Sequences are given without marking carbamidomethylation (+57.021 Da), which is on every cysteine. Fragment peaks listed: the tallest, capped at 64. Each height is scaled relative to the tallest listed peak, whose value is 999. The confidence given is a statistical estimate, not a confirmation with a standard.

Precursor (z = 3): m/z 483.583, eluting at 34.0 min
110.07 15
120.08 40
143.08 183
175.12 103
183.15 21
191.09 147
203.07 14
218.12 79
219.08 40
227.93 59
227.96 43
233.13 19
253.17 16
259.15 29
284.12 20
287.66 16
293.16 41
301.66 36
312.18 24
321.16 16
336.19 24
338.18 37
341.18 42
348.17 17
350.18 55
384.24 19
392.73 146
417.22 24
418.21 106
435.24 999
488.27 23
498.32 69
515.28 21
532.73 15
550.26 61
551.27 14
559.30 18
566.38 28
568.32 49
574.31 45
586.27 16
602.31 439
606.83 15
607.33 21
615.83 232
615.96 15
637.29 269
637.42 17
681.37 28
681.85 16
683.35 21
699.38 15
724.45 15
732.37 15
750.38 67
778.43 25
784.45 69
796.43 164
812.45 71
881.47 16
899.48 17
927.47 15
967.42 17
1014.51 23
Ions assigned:
175.12: y1
191.09: a2
203.07: internal-SD
218.12: y3²⁺
219.08: b2
301.66: b6²⁺
321.16: y2-NH3
338.18: y2
341.18: b7-H2O²⁺
350.18: b7²⁺
384.24: internal-LRGG
417.22: y3-H2O
418.21: y3-NH3
435.24: y3
488.27: b4
559.30: y10²⁺
574.31: a6
602.31: b6
606.83: y11-H2O²⁺
607.33: y11-NH3²⁺
615.83: y11²⁺
637.29: y5
732.37: y6-H2O
750.38: y6
784.45: a8
812.45: b8
881.47: b9-H2O
899.48: b9
1014.51: b10
Best match: SMLRGGPLSDPYR [confident]
Mods: none; Elemental formula: C62H101N19O19S; Calculated monoisotopic mass: 1447.7242 Da; Bonds covered: 10 of 12; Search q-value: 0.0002; Measured neutral mass: 1447.727 Da

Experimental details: Organisms in this study: Mus musculus and Heterocephalus glaber. Sample details: extract: in-gel tryptic digest. The peptides come from proteins digested with trypsin. Note that the data were acquired on Orbitrap Exploris 480 with HCD fragmentation.